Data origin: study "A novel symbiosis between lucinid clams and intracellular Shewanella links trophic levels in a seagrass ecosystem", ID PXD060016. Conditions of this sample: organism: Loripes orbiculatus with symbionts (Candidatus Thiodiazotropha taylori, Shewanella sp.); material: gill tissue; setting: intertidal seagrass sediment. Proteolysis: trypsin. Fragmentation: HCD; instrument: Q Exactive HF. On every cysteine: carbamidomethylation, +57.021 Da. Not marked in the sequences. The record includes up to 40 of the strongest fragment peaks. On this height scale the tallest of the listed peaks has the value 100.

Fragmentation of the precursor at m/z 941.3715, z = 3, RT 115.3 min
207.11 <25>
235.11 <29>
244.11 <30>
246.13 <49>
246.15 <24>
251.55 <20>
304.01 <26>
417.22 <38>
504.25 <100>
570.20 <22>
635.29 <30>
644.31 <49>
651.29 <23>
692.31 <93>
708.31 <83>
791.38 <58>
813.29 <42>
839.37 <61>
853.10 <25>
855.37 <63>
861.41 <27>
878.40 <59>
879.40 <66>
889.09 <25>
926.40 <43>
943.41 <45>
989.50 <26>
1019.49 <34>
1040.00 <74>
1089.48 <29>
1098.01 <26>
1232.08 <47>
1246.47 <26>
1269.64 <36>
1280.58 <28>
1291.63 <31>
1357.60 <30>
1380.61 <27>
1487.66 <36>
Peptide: GWNNDGWGDGW(+15.99)GDGSGDFSFGMSGNAR
Confidence: very low
Other possibilities: GWNNDGWGDGWGDGSGDFSFGM(+15.99)SGNAR [very low]; GWNNDGW(+15.99)GDGWGDGSGDFSFGMSGNAR [very low]
The peaks do not settle the modification site.
Source protein: Uncharacterized protein (JAZ07_22725, A0A9E4P713); Protein positions: 33-59; Precursor neutral mass: 2821.093 Da
Fragment annotation for the first candidate: 244.11 = b2, 246.15 = y2, 417.22 = y4, 504.25 = y5, 570.20 = b5-NH3, 635.29 = y6, 692.31 = y7, 813.29 = b7-NH3, 839.37 = y8, 926.40 = y9